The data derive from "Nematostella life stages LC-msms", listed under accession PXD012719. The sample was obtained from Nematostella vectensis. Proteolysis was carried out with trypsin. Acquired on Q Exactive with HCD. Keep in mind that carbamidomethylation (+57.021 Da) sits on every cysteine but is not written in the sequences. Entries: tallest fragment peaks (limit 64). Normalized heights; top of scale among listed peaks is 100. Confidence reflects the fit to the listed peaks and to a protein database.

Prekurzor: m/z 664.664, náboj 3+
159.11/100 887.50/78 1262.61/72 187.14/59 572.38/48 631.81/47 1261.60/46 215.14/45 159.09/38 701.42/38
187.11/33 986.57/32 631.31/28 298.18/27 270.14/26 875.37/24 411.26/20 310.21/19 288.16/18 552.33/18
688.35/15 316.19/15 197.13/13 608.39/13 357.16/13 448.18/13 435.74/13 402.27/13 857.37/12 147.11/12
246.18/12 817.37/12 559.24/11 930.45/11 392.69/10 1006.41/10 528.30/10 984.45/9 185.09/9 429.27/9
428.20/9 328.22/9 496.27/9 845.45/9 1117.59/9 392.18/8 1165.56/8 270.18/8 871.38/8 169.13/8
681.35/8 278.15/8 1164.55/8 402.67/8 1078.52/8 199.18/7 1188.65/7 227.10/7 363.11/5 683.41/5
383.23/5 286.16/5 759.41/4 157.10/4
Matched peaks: y1 +K at 147.11; y2 +V at 246.18; y4 +GV at 402.27; y6 +GL at 572.38; y7 +E at 701.42; y8 +W at 887.50; y9 +V at 986.57; y10 +M at 1117.59; y11 +A at 1188.65; b4 at 448.18; b8 at 875.37; b9 +M at 1006.41; y3-NH3 at 328.22; y7-H2O at 683.41; y8-NH3++ at 435.74; b8-H2O at 857.37; internal LGV at 270.18; internal TPV at 298.18; internal CAM at 363.11; internal PVCA at 428.20; internal PVCAM at 559.24; immonium W at 159.09
Putative IDs:
1. MSQTPVCAMVWEGLGVVK (confidence 99%)
Modified residues: only the fixed ones | Explained intensity: 35% | Cleavages seen: 10 of 17 | Observed mass: 1990.970 Da | Termini: one end was not made by the enzyme | Residues the ladder does not order: M1-T4, P5-C7, G13-L14, G15-V16